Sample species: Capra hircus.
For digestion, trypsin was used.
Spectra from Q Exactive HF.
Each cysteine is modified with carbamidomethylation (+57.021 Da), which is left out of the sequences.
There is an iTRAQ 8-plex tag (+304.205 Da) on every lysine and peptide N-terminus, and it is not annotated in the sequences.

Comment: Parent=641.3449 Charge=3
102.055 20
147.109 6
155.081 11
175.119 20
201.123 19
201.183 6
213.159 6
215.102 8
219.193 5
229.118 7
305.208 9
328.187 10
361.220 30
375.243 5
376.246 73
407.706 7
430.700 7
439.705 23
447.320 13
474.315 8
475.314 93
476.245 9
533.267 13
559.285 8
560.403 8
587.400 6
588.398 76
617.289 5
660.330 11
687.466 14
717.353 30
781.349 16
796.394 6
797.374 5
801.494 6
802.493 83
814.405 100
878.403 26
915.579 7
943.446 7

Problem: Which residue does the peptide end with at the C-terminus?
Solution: The residue is arginine (R).

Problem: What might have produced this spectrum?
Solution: AVLVDLEPGTM[Oxidation]DSVR (high, 99%)

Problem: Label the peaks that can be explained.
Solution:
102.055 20 imm(E)
147.109 6 unknown
155.081 11 internal-PG
175.119 20 y1
201.123 19 internal-DL-CO
201.183 6 unknown
213.159 6 internal-VL
215.102 8 internal-VD
219.193 5 unknown
229.118 7 internal-DL
305.208 9 unknown
328.187 10 internal-LVD
361.220 30 y3
375.243 5 unknown
376.246 73 b1
407.706 7 y8-CH4SO²⁺
430.700 7 y8-H2O²⁺
439.705 23 y8²⁺
447.320 13 a2
474.315 8 unknown
475.314 93 b2
476.245 9 y4
533.267 13 unknown
559.285 8 y5-CH4SO
560.403 8 a3
587.400 6 unknown
588.398 76 b3
617.289 5 unknown
660.330 11 y6-CH4SO
687.466 14 b4
717.353 30 y7-CH4SO
781.349 16 y7
796.394 6 unknown
797.374 5 unknown
801.494 6 unknown
802.493 83 b5
814.405 100 y8-CH4SO
878.403 26 y8
915.579 7 b6
943.446 7 y9-CH4SO

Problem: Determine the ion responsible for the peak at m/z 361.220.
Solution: The ion at m/z 361.220 is y3, corresponding to the last 3 residues (SVR), charge 1+.

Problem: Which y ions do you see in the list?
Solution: y1, y3, y4, y7 and y8.

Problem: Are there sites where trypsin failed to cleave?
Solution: None were missed.